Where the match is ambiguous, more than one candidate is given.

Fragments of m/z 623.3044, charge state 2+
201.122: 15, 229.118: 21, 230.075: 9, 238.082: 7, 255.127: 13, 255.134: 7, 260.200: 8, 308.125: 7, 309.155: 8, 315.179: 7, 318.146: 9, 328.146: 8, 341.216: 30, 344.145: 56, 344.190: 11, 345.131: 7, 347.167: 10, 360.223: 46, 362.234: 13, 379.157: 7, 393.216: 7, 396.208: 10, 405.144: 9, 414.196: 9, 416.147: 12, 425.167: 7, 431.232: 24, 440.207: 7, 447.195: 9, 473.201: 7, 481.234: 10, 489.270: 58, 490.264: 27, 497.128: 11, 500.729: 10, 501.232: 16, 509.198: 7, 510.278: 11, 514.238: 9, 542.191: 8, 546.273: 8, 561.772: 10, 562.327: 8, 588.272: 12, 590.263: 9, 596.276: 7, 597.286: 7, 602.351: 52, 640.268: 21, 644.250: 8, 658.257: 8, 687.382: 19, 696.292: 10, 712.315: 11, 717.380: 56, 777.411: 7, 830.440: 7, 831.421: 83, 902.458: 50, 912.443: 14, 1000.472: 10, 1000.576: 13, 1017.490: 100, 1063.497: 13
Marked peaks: a(2) 201.122, b(2) 229.118, b(3) 344.145, y(4) 360.223, int(LN[Deamidated]AN) 414.196, y(5) 489.270, y(10)-NH3(2+) 500.729, y(6) 602.351, b(6) 644.250, y(7) 717.380, y(8) 831.421, y(9) 902.458, y(10) 1017.490
Peptide: DLN[Deamidated]ANDLEAAAK
ID confidence: tentative
Could also be: DLN[Deamidated]ANDIEAAAK - tentative
Measured neutral mass: 1244.594 Da

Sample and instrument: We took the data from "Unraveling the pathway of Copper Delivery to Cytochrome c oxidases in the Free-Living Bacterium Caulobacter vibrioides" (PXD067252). The specimen is from Caulobacter vibrioides NA1000. Enzyme: trypsin. Source instrument: timsTOF Pro.